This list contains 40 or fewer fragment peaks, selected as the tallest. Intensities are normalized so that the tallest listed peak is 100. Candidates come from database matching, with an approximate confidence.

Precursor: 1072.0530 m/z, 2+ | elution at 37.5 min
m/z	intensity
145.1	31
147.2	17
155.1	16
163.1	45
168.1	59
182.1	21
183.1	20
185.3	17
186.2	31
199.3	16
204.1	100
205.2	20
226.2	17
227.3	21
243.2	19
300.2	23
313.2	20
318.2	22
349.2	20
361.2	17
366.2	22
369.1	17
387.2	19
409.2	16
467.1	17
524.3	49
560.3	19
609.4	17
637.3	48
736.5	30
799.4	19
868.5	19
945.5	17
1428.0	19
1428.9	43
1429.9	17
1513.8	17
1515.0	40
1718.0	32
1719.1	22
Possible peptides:
- GNQQTTSPILSAGGSLANEVAK: tentative, 60%
Measured neutral mass: 2142.091 Da
Peak annotations:
145.1	31	?
147.2	17	y1
155.1	16	b2-NH3
163.1	45	?
168.1	59	?
182.1	21	?
183.1	20	?
185.3	17	?
186.2	31	?
199.3	16	?
204.1	100	?
205.2	20	?
226.2	17	?
227.3	21	?
243.2	19	?
300.2	23	b3
313.2	20	?
318.2	22	?
349.2	20	?
361.2	17	?
366.2	22	?
369.1	17	?
387.2	19	?
409.2	16	?
467.1	17	?
524.3	49	?
560.3	19	y5
609.4	17	?
637.3	48	?
736.5	30	?
799.4	19	?
868.5	19	?
945.5	17	y10
1428.0	19	?
1428.9	43	?
1429.9	17	?
1513.8	17	y16
1515.0	40	?
1718.0	32	?
1719.1	22	?

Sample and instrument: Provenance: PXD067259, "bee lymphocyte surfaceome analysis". Organism(s): Apis mellifera. Experimental condition: material: hemocytes; extract: cell-surface tryptic shaving peptides. The digestion used trypsin. Spectra from Orbitrap Exploris 240, fragmentation method HCD. Low-resolution MS/MS; allow 0.5 m/z on fragment masses.